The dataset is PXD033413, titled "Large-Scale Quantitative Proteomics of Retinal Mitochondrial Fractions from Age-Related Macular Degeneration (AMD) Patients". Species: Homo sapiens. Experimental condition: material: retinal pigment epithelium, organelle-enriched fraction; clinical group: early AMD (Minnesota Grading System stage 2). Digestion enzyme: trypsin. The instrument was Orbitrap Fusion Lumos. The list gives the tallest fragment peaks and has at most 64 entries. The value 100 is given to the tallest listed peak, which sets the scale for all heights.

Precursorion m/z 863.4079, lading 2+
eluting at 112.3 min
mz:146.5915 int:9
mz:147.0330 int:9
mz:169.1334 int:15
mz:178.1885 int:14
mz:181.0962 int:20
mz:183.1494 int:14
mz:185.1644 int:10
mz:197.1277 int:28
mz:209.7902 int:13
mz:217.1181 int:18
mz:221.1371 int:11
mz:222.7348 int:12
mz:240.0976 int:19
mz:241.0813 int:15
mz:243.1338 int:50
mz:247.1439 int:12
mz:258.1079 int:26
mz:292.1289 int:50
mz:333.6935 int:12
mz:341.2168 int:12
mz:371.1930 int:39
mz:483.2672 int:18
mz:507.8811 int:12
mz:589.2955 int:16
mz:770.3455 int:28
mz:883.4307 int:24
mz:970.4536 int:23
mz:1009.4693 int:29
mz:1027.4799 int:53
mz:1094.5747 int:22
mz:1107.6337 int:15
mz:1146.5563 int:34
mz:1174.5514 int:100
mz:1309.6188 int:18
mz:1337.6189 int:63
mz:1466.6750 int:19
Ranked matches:
#1 VFVHGDDLSGFYQEI [confident, 99%]
Modifications: none; Molecular formula: C80H112N18O25; Calculated mass: 1724.8046 Da; Precursor mass error: -1.9 ppm; Backbone bonds with an ion: 8 of 14; From protein: Retinaldehyde-binding protein 1 (RLBP1, P12271); Location: 266-280; Cleavage: one end was not made by the enzyme; Residues the ladder does not order: V1-F2, V3-H4, G5-D7, Q13-I15
Peaks accounted for: 240.10: int QE-H2O, 243.13: y2-H2O+, 247.14: b2+, 258.11: int QE, 292.13: int YQ, 371.19: y3-H2O+, 483.27: b4+, 770.35: b7+, 883.43: b8+, 970.45: b9+, 1009.47: b10-H2O+, 1027.48: b10+, 1146.56: a11+, 1174.55: b11+, 1309.62: a12+, 1337.62: b12+